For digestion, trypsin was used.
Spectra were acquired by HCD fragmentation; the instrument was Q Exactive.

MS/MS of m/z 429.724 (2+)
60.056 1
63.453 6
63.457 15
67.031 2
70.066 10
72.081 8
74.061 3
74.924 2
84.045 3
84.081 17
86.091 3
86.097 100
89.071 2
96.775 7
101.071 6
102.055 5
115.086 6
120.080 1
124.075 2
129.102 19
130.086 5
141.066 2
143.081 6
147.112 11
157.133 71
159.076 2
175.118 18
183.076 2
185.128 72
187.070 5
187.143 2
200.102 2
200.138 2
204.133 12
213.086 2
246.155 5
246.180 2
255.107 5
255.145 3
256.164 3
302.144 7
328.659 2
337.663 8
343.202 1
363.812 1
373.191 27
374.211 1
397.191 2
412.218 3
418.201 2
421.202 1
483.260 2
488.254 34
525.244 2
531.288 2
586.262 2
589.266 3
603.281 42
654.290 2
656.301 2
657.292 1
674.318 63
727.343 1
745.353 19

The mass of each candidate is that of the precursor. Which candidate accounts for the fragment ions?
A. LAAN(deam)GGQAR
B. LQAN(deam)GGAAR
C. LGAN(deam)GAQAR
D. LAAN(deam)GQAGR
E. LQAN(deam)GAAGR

A
The number of matched b and y ions is 11 for A, 4 for B, 4 for C, 9 for D and 3 for E.

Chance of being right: 0.99
Peak assignments: 84.045 is Imm-Q-NH3, 86.097 is Imm-L/I, 101.071 is Imm-Q, 115.086 is internal AA-CO, 143.081 is internal AA, 157.133 is a2, 159.076 is internal AN(deam)-CO, 175.118 is y1, 185.128 is b2, 187.070 is internal AN(deam), 200.102 is internal QA, 246.155 is y2, 256.164 is b3, 302.144 is y6(2+), 337.663 is y7(2+), 374.211 is y3, 488.254 is y5, 603.281 is y6, 657.292 is y7-NH3, 674.318 is y7, 745.353 is y8